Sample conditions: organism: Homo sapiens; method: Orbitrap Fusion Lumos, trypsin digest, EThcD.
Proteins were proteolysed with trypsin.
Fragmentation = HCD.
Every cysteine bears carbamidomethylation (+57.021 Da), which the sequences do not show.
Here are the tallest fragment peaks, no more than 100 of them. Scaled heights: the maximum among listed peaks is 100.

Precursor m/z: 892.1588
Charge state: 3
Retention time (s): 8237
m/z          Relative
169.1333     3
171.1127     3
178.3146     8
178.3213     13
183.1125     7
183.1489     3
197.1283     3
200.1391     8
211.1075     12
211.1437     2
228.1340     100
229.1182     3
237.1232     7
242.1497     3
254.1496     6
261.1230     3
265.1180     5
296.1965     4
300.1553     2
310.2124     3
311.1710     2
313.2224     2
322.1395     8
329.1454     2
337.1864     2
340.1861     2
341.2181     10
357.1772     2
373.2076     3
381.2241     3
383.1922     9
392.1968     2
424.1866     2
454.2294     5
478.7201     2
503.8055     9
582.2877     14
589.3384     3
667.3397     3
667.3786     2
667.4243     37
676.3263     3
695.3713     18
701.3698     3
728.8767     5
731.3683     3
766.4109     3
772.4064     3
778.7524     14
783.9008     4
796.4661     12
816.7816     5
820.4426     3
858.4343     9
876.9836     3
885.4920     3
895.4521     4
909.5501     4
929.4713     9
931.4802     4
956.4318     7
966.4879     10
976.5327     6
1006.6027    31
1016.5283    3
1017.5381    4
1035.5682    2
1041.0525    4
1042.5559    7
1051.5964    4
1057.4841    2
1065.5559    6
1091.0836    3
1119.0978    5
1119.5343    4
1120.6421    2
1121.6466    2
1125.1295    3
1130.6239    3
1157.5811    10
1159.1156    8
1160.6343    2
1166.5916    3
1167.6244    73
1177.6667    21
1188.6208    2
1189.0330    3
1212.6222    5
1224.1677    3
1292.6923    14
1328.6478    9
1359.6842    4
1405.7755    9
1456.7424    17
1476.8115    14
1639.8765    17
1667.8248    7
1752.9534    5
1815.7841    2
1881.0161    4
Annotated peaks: y6 at 667.42, y7 +E at 796.47, y8 +I at 909.55, y9 +P at 1006.60, y9^2 at 503.81, y10 +N at 1120.64, y11 +G at 1177.67, y11^2 at 589.34, y12 +D at 1292.69, y13 +L at 1405.78, y14 +A at 1476.81, y15 +Y at 1639.88, y15^2 at 820.44, y16 +I at 1752.95, y16^2 at 876.98, y17 +Q at 1881.02, y18^2 +A at 976.53, y19^2 +E at 1041.05, y21^2 +GV at 1119.10, y22^2 +P at 1167.62, y22^3 at 778.75, y23^2 +I at 1224.17, b2 +LN at 228.13, b3 +I at 341.22, y11-NH3 at 1160.63, y22-NH3^2 at 1159.12, b2-NH3 at 211.11, a2 at 200.14, a3 at 313.22, LG internal at 171.11, IP-CO internal at 183.15, IP internal at 211.14, VE internal at 229.12, QI internal at 242.15, PGV internal at 254.15, VEA internal at 300.16, EAQ internal at 329.15, PIE internal at 340.19, GVEA internal at 357.18, PGVE internal at 383.19, NPIE internal at 454.23, PGVEAQ internal at 582.29, y10 M+1 at 1121.65
Proposed peptides:
* LNIPGVEAQIYALDGNPIEPRPLGK	0.75
* INIPGVEAQIYALDGNPIEPRPLGK	0.25
Observed mass: 2673.455 Da